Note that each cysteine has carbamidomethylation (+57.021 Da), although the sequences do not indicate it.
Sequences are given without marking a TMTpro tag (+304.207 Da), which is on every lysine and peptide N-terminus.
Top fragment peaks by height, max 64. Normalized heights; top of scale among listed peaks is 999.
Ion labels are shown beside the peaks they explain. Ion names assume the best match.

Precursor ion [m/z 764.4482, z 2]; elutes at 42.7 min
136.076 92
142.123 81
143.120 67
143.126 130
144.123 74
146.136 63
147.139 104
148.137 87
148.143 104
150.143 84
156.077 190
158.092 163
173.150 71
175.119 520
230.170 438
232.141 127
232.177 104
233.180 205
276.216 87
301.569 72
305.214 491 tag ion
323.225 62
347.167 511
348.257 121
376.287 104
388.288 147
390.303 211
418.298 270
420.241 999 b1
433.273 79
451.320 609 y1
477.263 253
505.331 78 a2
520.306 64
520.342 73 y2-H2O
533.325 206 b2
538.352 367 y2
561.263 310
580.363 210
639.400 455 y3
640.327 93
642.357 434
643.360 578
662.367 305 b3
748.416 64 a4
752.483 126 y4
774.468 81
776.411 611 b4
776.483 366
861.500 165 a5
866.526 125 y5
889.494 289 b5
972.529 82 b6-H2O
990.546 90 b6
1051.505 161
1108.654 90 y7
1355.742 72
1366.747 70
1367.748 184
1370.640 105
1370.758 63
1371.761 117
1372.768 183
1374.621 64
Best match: DLENITSK (99%)
Chemical formula: C54[13C]14H116N12[15N]4O22
Calculated monoisotopic mass: 1526.8801 Da
Error: +1.1 ppm
Matched intensity: 40%
Bond coverage: 7 of 7
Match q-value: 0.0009
From protein: protein-serine/threonine phosphatase (Ssh2, A0ABK0L091)
Position in protein: 293-300
Taxon: Rattus norvegicus
Neutral mass: 1526.882 Da

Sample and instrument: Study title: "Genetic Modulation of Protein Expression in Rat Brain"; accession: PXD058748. The material is from Rattus norvegicus. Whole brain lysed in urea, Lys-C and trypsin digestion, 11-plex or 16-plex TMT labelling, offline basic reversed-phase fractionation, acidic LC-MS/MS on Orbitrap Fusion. The sample: material: whole brain. The protease used was trypsin. How were the spectra acquired? On Orbitrap Fusion, using HCD.